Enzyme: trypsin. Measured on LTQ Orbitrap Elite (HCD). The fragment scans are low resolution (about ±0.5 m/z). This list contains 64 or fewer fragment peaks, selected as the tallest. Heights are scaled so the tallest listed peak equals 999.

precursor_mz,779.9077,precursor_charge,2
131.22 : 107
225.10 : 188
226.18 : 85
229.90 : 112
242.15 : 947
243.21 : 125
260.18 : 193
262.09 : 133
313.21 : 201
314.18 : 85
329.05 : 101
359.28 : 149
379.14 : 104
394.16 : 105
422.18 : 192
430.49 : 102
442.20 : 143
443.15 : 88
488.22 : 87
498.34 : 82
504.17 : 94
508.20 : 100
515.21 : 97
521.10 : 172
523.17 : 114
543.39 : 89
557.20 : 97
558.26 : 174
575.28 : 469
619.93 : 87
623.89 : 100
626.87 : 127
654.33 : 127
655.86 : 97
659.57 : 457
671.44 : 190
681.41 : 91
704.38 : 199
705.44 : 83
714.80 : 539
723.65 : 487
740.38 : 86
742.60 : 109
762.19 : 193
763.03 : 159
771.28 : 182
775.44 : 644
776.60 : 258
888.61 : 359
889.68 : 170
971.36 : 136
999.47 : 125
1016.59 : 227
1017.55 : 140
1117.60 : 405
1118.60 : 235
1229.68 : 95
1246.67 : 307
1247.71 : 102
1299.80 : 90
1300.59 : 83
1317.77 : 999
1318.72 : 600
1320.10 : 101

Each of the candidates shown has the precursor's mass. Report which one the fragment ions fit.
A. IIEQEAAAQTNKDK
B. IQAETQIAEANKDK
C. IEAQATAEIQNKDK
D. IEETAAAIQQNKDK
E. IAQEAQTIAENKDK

B. Matched b and y ion counts: 3 for A, 18 for B, 7 for C, 6 for D and 10 for E.

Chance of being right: 0.99
Peak assignments: 1317.77 y12, 242.15 b2, 775.44 y7, 1318.72 y12 iso1, 723.65 y13²⁺, 575.28 y5, 659.57 y12²⁺, 1117.60 y10, 888.61 y8, 1246.67 y11, 776.60 y7 iso1, 1118.60 y10 iso1, 1016.59 y9, 313.21 b3, 704.38 y6, 671.44 b6, 225.10 b2-NH3, 889.68 y8 iso1, 442.20 b4, 1017.55 y9 iso1, 262.09 y2, 654.33 b6-NH3, 1247.71 y11 iso1, 623.89 y11²⁺, 1229.68 y11-NH3, 504.17 y4, 543.39 b5, 705.44 y6 iso1